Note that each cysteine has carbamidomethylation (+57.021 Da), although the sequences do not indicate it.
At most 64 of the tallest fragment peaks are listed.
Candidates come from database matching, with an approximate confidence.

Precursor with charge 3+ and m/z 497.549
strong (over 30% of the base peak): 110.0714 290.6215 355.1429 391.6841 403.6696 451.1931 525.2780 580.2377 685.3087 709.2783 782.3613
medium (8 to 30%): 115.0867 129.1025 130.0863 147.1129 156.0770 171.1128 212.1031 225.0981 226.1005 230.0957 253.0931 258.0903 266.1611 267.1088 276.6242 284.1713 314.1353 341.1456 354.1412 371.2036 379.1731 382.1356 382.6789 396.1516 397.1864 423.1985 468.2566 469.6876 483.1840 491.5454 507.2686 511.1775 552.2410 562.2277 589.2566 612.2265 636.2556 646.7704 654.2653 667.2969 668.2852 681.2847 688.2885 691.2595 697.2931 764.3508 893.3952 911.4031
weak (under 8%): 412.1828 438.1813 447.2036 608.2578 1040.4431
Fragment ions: H immonium = 110.0714, y1-H2O+ = 129.1025, y1-NH3+ = 130.0863, y1+ = 147.1129, a2+ = 171.1128, int SH = 225.0981, b4++ = 226.1005, int PC-CO = 230.0957, int DH = 253.0931, int PC = 258.0903, y2-H2O+ = 266.1611, int HE = 267.1088, y2+ = 284.1713, b5++ = 290.6215, b3+ = 314.1353, int TDH = 354.1412, b6++ = 355.1429, y3+ = 371.2036, int GPSH = 379.1731, int DHE = 382.1356, y7-H2O++ = 382.6789, y7++ = 391.6841, int HEE = 396.1516, b7++ = 403.6696, a4+ = 423.1985, y8-H2O++ = 447.2036, b4+ = 451.1931, y4+ = 468.2566, int TDHE = 483.1840, parent-H2O+++ = 491.5454, y5-H2O+ = 507.2686, int DHEE = 511.1775, y5+ = 525.2780, a5+ = 552.2410, b5-H2O+ = 562.2277, b5+ = 580.2377, y10++ = 589.2566, int PCGPSH = 636.2556, y11++ = 646.7704, y6-H2O+ = 667.2969, y6-NH3+ = 668.2852, a6+ = 681.2847, y6+ = 685.3087, y12-H2O++ = 688.2885, y12++ = 697.2931, b6+ = 709.2783, y7-H2O+ = 764.3508, y7+ = 782.3613, y8-H2O+ = 893.3952, y8+ = 911.4031, y9+ = 1040.4431
Candidates:
1) PTDHEEPCGPSHK - confident
Molecular formula: C61H91N19O23S
Measured neutral mass: 1489.625 Da
Residues whose order the peaks leave open: none

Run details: The sample: run type: standard. Fragmentation was carried out by HCD. Sample: chemically synthesised peptides.